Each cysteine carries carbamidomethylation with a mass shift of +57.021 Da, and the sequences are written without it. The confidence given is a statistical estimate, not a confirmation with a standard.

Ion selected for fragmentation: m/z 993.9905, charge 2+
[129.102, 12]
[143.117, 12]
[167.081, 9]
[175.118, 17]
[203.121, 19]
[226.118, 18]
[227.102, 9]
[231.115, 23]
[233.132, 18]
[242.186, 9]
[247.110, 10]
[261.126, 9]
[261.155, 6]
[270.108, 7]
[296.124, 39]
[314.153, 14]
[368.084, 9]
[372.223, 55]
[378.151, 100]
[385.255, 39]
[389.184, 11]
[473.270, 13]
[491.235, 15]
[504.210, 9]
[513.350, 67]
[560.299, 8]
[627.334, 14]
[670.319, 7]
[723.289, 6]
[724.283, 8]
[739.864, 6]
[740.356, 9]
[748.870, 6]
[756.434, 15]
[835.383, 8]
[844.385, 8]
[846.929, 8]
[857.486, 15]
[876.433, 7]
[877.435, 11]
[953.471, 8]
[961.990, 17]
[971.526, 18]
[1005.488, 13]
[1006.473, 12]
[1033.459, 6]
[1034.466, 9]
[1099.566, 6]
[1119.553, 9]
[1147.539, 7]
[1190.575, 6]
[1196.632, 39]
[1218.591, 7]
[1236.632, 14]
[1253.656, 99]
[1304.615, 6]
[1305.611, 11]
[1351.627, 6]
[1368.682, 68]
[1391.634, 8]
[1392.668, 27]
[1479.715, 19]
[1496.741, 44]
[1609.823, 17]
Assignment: MVM(+15.99)IQDGPQNTGADKPLR 0.80 / M(+15.99)VMIQDGPQNTGADKPLR 0.20
Source protein: Far upstream element-binding protein 1 (FUBP1, Q96AE4)
Organism: Homo sapiens
Measured neutral mass: 1985.966 Da
Explained peaks (best match): [(378.151, "b3"), (1253.656, "y12"), (1368.682, "y13"), (513.350, "y4"), (1496.741, "y14"), (385.255, "y3"), (1196.632, "y11"), (231.115, "b2"), (203.121, "a2"), (1479.715, "y14-NH3"), (226.118, "int. PQ"), (971.526, "y9"), (233.132, "int. M(+15.99)I-CO"), (1609.823, "y15"), (961.990, "precursor-CH4SO(2+)"), (175.118, "y1"), (756.434, "y7"), (857.486, "y8"), (491.235, "b4"), (314.153, "b3-CH4SO"), (1236.632, "y12-NH3"), (627.334, "y12(2+)"), (389.184, "int. M(+15.99)IQ"), (247.110, "int. VM(+15.99)"), (261.126, "int. M(+15.99)I"), (740.356, "y14-NH3(2+)"), (504.210, "int. M(+15.99)IQD"), (670.319, "b6-CH4SO"), (270.108, "int. DGP"), (748.870, "y14(2+)"), (739.864, "y14-H2O(2+)")]

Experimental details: Material from Homo sapiens was analysed. The proteins had been digested by trypsin. Frag. method: HCD.